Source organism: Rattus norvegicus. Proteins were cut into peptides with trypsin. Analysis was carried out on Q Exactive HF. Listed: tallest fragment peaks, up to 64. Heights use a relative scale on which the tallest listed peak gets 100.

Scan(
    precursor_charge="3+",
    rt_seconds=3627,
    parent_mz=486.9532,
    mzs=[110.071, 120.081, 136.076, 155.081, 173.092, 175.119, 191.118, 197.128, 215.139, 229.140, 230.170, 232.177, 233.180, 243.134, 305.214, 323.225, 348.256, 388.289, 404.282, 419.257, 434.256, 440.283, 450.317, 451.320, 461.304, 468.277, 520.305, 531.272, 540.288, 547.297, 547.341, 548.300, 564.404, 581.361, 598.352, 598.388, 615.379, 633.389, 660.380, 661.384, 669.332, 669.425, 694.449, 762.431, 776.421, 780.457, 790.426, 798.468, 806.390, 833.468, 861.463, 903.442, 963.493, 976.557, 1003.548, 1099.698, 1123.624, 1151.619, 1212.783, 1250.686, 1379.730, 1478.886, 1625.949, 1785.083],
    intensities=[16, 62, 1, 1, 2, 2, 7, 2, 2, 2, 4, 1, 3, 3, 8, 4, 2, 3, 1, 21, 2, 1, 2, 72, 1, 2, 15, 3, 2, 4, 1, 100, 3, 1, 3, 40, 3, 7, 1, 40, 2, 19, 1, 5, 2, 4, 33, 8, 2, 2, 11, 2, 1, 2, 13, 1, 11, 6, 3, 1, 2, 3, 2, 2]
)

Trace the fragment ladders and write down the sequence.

Since the precursor at m/z 486.9532 has charge 3+, its neutral mass is 1457.838 Da.

y series from the C-terminal end, starting value H2O + H+ (19.018):
y1 451.320: +432.302 = K(+304.21)
y2 598.388: +147.068 = F
y3 669.425: +71.037 = A
y4 798.468: +129.043 = E
Interval from the last y ion to the full peptide (MH+): 660.38 = an open gap

b ions, from the N-terminus, starting at a proton (1.007):
b1 419.257: +418.250 = N with the terminal +304.21
b2 548.300: +129.043 = E
b3 661.384: +113.084 = L/I
b4 790.426: +129.042 = E
b5 861.463: +71.037 = A
Subtracting water and the last b ion from MH+: 579.37 = possibly F + K(+304.21) (order not shown)

Matched peptide: [TMTpro]-NELEAFK[TMTpro]. Calculated mass: 1457.838 Da. The masses do not tell L from I, so that choice is not read from the ladders.

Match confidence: 0.99
Fragment assignments:
- b2+, 548.300
- y1+, 451.320
- immonium F, 120.081
- y2+, 598.388
- b3+, 661.384
- b4+, 790.426
- b1+, 419.257
- y3+, 669.425
- a2+, 520.305
- b5+, 861.463
- cleaved tag, 305.214
- y4+, 798.468
- a3+, 633.389
- a4+, 762.431
- y4-H2O+, 780.457
- b2-NH3+, 531.272
- int(EL), 243.134
- a5+, 833.468
- int(EL-CO), 215.139
- y2-NH3+, 581.361